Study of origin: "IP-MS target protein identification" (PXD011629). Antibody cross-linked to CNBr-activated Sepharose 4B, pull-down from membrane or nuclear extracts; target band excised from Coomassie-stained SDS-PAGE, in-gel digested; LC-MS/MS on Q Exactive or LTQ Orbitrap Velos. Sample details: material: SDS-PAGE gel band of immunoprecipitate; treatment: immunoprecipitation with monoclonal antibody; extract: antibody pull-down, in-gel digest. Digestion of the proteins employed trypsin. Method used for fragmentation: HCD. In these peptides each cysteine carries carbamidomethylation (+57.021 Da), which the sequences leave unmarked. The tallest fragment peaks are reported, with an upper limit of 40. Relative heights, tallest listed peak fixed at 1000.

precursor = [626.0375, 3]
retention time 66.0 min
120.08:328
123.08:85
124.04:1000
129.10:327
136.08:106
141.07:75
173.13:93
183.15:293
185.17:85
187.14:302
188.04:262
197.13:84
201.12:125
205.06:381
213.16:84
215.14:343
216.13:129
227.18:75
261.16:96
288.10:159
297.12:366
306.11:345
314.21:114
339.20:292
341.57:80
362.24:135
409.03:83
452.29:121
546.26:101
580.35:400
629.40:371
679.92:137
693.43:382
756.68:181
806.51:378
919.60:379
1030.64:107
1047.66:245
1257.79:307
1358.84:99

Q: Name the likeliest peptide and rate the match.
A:
1) GM[+15.9949]TLVTPLQLLLFASKK, 99%

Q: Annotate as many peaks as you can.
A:
362.24	y3
580.35	y5
693.43	y6
806.51	y7
919.60	y8
1047.66	y9
1257.79	y11
629.40	y11++
1358.84	y12
679.92	y12++
205.06	b2
306.11	b3
129.10	y1-H2O
1030.64	y9-NH3
141.07	b2-CH4SO
288.10	b3-H2O
173.13	internal VT-CO
185.17	internal LV-CO
187.14	internal TL-CO
197.13	internal TL-H2O
201.12	internal VT
213.16	internal LV
215.14	internal TL
216.13	internal SK
227.18	internal LL
261.16	internal LF
314.21	internal TLV
339.20	internal PLQ
452.29	internal PLQL
120.08	imm F